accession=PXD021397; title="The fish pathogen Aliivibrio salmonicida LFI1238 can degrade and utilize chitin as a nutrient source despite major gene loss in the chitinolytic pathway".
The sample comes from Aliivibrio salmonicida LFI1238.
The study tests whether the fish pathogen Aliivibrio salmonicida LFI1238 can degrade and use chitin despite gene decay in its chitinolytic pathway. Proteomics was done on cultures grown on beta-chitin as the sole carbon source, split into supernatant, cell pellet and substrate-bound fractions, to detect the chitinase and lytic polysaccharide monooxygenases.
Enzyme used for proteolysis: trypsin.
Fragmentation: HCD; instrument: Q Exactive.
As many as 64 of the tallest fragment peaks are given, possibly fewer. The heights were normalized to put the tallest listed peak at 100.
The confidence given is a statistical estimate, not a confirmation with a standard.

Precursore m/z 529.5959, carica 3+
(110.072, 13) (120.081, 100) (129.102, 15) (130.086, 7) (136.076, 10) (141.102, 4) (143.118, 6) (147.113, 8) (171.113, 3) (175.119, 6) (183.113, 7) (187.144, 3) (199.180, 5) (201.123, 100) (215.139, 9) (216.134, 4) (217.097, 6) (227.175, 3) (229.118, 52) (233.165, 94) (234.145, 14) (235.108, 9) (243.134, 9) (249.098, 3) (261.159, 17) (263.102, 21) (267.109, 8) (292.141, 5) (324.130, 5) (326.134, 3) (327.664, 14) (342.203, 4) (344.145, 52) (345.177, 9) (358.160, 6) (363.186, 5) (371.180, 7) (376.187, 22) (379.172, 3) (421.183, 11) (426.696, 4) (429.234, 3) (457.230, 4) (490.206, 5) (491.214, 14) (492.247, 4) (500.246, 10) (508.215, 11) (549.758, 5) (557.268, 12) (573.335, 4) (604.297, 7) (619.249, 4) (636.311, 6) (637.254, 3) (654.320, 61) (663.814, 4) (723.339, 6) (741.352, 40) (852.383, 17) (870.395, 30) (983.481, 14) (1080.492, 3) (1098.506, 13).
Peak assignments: 147.113 -> y1, 234.145 -> y2, 363.186 -> y3, 500.246 -> y4, 557.268 -> y5, 654.320 -> y6, 327.664 -> y6++, 741.352 -> y7, 371.180 -> y7++, 870.395 -> y8, 983.481 -> y9, 492.247 -> y9++, 1098.506 -> y10, 549.758 -> y10++, 663.814 -> y12++, 261.159 -> b2, 376.187 -> b3, 604.297 -> b5, 129.102 -> y1-H2O, 130.086 -> y1-NH3, 216.134 -> y2-H2O, 345.177 -> y3-H2O, 636.311 -> y6-H2O, 723.339 -> y7-H2O, 852.383 -> y8-H2O, 426.696 -> y8-H2O++, 1080.492 -> y10-H2O, 233.165 -> a2, 201.123 -> internal-DL-CO, 215.139 -> internal-IE-CO, 229.118 -> internal-DL, 235.108 -> internal-FD-CO, 243.134 -> internal-IE, 249.098 -> internal-HE-H2O, 263.102 -> internal-FD, 267.109 -> internal-HE, 292.141 -> internal-PGH, 324.130 -> internal-GHE, 342.203 -> internal-LDI, 344.145 -> internal-DLD, 358.160 -> internal-DIE, 379.172 -> internal-SPGH, 421.183 -> internal-PGHE, 457.230 -> internal-DLDI, 491.214 -> internal-FDLD, 508.215 -> internal-PGHES, 110.072 -> immonium H, 120.081 -> immonium F
Putative IDs: {"LFDLDIESPGHESK": 0.99}
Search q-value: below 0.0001
Source protein: Ribonuclease E (rne, B6EIZ2)
Observed mass: 1585.766 Da
Stretches of unproven order: L1-F2